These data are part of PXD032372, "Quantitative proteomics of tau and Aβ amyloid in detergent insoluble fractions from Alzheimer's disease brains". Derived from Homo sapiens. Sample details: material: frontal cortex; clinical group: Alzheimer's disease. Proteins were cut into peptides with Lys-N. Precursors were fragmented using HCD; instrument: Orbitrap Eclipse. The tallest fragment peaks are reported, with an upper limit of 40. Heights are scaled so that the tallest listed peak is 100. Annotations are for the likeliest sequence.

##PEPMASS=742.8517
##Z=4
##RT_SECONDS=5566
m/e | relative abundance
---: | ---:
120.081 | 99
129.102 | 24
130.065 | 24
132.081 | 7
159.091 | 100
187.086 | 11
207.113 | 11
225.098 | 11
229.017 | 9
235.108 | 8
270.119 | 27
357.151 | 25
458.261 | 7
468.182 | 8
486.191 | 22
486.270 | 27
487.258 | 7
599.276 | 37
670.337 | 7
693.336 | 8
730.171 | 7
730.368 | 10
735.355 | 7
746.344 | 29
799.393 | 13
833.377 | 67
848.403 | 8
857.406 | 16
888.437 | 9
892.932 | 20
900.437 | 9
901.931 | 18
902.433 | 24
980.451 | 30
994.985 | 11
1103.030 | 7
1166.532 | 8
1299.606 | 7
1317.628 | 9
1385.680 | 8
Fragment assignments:
270.119 → y2 +HN
357.151 → y3 +S
486.191 → y4 +E
599.276 → y5 +L
746.344 → y6 +F
833.377 → y7 +S
980.451 → y8 +F
1166.532 → y9 +W
187.086 → b3^2 +KED
670.337 → b6 +IPS
799.393 → b7 +E
1385.680 → b12
693.336 → b12^2
901.931 → b17^2
994.985 → b18^2 +W
900.437 → b24^3
468.182 → y4-18
735.355 → b13-17^2
857.406 → b16-18^2
892.932 → b17-18^2
1103.030 → b20-18^2
207.113 → int(FS-28)
225.098 → int(SH)
235.108 → int(FS)
120.081 → imm. F
159.091 → imm. W
902.433 → b17^2 M+1
Candidate sequences: {"KEDIPSEKSEEITTGSAWFSFLESHN": "very likely"}
Chemical formula: C131H194N32O47
Theoretical neutral mass: 2967.3774 Da
Mass error: +0.1 ppm
Intensity explained: 81%
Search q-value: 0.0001
Protein match: Astrocytic phosphoprotein PEA-15 (PEA15, Q15121)
Location: 28-53
Species: Homo sapiens
Residues the ladder does not order: K1-D3, I4-S6, K8-I12, T13-A17, H25-N26